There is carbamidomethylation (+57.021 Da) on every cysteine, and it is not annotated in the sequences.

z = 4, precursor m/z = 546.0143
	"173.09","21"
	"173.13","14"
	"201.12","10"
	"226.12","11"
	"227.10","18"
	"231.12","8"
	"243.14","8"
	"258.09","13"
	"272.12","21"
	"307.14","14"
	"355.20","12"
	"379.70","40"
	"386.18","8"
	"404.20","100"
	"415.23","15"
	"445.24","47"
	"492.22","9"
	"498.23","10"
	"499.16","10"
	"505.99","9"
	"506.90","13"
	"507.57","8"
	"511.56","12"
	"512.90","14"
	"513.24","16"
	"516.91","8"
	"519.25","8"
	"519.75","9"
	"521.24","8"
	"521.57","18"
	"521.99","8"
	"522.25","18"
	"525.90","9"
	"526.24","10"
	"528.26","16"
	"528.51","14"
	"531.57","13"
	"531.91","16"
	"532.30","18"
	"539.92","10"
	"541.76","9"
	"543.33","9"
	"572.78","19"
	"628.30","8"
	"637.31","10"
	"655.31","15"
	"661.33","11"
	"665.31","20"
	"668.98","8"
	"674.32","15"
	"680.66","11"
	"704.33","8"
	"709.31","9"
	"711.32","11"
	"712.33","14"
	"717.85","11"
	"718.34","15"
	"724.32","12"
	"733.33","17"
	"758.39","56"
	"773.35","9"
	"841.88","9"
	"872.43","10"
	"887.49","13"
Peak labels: y2 +CK 307.14; y3 +P 404.20; y5 +EK 661.33; y6 +P 758.39; y6^2 379.70; y7 +N 872.43; y9^2 +GN 522.25; y10^2 +T 572.78; y12^2 +GQ 665.31; y14^2 +TD 773.35; y15^2 +H 841.88; y17^3 +VK 637.31; y19^4 +AE 528.26; b3 +AAE 272.12; b10^2 519.25; b13^2 +TGN 655.31; b14^2 +N 712.33; y3-18 386.18; y11-17^2 628.30; precursor-17^4 541.76; internal PE 227.10; internal PC 258.09; internal PEK 355.20; b10^2+i 519.75; y19^4+i 528.51
Putative peptide: AAEVKHTDGQTGNNPEKPCK - almost certain
Chemical formula: C89H145N29O33S | Monoisotopic mass: 2180.0280 Da | Matched intensity: 49% | Source protein: RE1-silencing transcription factor (Rest, Q8VIG1) | Position in protein: 499-518

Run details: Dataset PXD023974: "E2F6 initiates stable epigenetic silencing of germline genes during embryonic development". Organism(s): Mus musculus. Recorded for this sample: strain: E14TG2a embryonic stem cells; material: nuclear extract; genotype: 3xHA-E2F6 expressing; treatment: anti-HA immunoprecipitation. The instrument was Q Exactive Plus.